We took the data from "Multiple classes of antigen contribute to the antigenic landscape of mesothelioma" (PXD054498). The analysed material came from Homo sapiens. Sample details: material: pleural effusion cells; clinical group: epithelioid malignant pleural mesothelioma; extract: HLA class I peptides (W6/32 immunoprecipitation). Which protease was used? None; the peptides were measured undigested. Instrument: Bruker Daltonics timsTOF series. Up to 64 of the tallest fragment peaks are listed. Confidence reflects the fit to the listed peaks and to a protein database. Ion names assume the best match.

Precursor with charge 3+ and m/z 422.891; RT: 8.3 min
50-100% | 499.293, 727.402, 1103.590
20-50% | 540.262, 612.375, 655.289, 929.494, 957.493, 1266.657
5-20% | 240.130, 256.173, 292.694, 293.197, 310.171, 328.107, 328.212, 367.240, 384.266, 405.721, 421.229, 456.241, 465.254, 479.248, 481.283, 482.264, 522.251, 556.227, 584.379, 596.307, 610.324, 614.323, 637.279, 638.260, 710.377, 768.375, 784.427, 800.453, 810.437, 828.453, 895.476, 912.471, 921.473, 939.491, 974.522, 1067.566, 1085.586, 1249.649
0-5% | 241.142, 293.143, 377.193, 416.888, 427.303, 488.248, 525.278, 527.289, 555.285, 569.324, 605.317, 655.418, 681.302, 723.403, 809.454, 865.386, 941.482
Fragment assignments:
241.142,b4-H2O++
256.173,b2
293.143,y2-NH3
310.171,y2
367.240,b3-NH3
384.266,b3
405.721,b7-H2O++
416.888,prec-H2O+++
479.248,b8++
481.283,b4-H2O
482.264,b4-NH3
499.293,b4
522.251,y4-H2O
540.262,y4
584.379,a5
612.375,b5
637.279,y5-H2O
638.260,y5-NH3
655.289,y5
710.377,b6-NH3
727.402,b6
768.375,y6
800.453,a7
810.437,b7-H2O
828.453,b7
865.386,y7-H2O
929.494,a8
939.491,b8-H2O
957.493,b8
1067.566,b9-H2O
1085.586,b9
1266.657,prec
Peptide call: RVKDLDTEKY
Reliability: near certain, 99%
Formula: C55H91N15O19
Bond coverage: 8 of 9
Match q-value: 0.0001
Protein's organism: Homo sapiens
Observed mass: 1265.651 Da